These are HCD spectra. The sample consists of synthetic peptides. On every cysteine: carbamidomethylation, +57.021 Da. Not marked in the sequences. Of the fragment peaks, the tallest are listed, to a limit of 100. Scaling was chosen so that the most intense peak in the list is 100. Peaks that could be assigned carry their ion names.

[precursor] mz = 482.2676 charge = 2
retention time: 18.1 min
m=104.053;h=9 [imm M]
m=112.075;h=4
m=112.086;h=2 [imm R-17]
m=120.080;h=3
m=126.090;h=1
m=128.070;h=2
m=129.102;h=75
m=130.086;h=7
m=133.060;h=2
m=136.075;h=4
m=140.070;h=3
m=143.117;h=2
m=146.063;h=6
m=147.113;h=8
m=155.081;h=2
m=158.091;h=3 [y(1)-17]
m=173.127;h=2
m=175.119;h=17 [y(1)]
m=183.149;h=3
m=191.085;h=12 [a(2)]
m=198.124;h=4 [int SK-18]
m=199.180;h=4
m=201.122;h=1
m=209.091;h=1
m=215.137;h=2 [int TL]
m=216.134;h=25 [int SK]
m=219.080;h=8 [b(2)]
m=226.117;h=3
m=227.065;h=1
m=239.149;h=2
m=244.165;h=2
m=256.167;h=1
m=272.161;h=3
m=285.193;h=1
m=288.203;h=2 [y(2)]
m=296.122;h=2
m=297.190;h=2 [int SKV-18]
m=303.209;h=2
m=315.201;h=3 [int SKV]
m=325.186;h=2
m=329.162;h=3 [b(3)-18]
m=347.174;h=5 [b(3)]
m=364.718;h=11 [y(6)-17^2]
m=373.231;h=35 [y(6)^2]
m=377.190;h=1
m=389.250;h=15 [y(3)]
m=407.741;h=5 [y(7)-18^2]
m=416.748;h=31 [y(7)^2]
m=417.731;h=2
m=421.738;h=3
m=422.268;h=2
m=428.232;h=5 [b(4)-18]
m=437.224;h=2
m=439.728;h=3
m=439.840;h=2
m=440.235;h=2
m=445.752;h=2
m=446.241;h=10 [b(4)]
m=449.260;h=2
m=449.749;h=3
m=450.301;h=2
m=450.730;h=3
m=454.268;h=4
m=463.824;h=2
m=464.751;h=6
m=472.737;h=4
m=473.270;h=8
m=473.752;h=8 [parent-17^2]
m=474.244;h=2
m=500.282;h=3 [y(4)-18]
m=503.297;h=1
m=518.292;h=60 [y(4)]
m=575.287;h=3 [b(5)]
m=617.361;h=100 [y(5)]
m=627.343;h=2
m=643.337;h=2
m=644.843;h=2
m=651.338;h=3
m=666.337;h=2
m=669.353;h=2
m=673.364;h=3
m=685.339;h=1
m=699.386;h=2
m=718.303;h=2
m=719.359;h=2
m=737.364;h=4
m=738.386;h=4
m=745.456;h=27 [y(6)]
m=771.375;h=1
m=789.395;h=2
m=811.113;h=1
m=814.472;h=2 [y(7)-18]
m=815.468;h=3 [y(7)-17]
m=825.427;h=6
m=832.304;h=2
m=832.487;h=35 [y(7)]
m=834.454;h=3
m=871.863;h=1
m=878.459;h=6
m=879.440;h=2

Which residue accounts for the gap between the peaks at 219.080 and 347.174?
A residue mass of 128.095, that of lysine (K), matches the observed gap of 128.094.

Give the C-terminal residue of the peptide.
That is arginine (R).

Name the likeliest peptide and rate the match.
MSKVETLR
Certainty: confident, 99%

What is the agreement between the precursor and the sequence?
From the calculated m/z, 482.2682, an error of -1.3 ppm follows.

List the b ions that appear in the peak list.
b2, b3, b4 and b5.

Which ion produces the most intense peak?
The identity of the m/z 617.361 peak is y(5): the last 5 residues (VETLR), charge 1+.

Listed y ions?
y1, y2, y3, y4, y5, y6 and y7.